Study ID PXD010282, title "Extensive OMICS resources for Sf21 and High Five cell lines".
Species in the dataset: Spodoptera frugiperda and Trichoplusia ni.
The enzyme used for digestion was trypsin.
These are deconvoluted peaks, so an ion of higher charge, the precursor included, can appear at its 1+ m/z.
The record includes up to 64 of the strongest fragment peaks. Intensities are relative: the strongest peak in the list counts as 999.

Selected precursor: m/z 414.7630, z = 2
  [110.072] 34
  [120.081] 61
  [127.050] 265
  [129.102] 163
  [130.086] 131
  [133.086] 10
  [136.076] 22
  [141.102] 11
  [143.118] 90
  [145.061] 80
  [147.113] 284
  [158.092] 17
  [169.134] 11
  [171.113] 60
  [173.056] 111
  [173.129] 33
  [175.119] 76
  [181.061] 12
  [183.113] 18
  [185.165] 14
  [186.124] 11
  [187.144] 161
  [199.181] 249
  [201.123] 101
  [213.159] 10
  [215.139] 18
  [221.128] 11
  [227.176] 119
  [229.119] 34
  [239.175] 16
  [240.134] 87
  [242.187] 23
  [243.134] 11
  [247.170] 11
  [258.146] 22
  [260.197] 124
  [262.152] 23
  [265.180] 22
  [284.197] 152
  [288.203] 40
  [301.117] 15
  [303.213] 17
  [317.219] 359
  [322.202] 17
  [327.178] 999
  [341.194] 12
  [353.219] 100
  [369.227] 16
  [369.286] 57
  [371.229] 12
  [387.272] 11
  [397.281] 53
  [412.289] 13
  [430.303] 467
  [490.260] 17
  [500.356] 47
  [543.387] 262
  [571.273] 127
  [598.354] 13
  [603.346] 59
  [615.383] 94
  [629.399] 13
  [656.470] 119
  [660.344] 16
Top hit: GDLIIGLK
Conf.: 0.99
Modifications: none; Molecular formula: C38H69N9O11; Calculated mass: 827.5117 Da; Intensity explained: 42%; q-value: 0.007; Neutral mass: 827.511 Da; Stretches of unproven order: G1-D2
Peak identities:
y1-H2O+: 129.102
y1-NH3+: 130.086
a2+: 145.061
y1+: 147.113
b2+: 173.056
y2-H2O+: 242.187
a3+: 258.146
y2+: 260.197
int(IIG): 284.197
y3+: 317.219
int(LIIG): 397.281
y4-H2O+: 412.289
y4+: 430.303
y5+: 543.387
y6+: 656.470